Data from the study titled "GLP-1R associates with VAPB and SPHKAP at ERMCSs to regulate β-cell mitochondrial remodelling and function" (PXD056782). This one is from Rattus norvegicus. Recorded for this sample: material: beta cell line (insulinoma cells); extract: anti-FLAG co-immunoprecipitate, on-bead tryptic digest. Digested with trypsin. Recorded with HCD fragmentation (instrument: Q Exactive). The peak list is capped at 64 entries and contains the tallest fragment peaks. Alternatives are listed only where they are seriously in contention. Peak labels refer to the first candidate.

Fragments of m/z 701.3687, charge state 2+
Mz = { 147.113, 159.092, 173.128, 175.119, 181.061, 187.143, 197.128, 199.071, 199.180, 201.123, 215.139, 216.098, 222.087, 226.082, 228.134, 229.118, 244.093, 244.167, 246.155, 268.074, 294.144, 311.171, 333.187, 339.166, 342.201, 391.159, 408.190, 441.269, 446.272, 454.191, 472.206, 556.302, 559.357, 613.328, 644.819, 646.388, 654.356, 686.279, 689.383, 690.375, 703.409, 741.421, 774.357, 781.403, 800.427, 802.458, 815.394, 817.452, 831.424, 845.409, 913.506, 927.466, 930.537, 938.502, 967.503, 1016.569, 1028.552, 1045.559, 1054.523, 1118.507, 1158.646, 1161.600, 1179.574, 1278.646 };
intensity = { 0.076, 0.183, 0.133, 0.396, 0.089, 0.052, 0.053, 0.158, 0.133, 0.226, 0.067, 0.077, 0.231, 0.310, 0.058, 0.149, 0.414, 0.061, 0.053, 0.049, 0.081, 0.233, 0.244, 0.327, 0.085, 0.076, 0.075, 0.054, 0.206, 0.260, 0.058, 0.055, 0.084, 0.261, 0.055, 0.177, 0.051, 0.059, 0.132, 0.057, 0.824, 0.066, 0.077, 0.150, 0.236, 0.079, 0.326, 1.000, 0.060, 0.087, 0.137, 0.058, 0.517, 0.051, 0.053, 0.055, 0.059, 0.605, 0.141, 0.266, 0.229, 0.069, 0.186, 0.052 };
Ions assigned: y1 +R (175.119); y2 +A (246.155); y3 +S (333.187); y4 +L (446.272); y5 +I (559.357); y6 +S (646.388); y7 +G (703.409); y8 +N (817.452); y9 +L (930.537); y10 +D (1045.559); y11 +L (1158.646); b2 +EN (244.093); b4 +LD (472.206); y8-NH3 (800.427); y9-NH3 (913.506); b2-H2O (226.082); b3-H2O (339.166); b4-H2O (454.191); a2 (216.098); SI-CO internal (173.128); SI internal (201.123); NL internal (228.134); LD internal (229.118); LDL internal (342.201)
Assignment: ENLDLNGSILSAR
Assignment confidence: 99%
Runners-up: nothing close
Formula: C58H100N18O22; Calculated mass: 1400.7260 Da; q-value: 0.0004; Taxon: Rattus norvegicus; Observed mass: 1400.723 Da